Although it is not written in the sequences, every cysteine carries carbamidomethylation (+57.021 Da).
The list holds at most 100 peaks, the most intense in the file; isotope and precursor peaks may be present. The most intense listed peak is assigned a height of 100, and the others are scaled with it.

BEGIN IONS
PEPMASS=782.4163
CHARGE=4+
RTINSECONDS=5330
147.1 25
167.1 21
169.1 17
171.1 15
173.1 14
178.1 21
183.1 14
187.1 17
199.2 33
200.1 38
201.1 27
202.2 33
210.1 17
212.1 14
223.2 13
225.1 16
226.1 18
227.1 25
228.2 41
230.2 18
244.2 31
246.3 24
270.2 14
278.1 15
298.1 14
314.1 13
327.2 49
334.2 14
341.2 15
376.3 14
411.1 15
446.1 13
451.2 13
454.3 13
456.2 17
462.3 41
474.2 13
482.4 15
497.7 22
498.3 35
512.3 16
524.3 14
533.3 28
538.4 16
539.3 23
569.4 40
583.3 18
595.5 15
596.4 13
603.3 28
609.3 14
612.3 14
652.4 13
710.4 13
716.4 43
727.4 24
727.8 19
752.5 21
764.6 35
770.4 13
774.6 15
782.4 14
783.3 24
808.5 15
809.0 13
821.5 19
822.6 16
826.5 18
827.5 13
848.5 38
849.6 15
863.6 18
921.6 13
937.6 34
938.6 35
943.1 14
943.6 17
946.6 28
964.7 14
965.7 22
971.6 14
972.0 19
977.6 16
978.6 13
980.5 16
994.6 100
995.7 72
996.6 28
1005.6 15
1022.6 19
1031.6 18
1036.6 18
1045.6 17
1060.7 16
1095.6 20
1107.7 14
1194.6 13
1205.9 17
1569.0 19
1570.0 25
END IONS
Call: no peptide assigned

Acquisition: The peptides come from proteins digested with trypsin. MS/MS fragmentation: HCD. Fragment masses are of low resolution, good to about 0.5 m/z.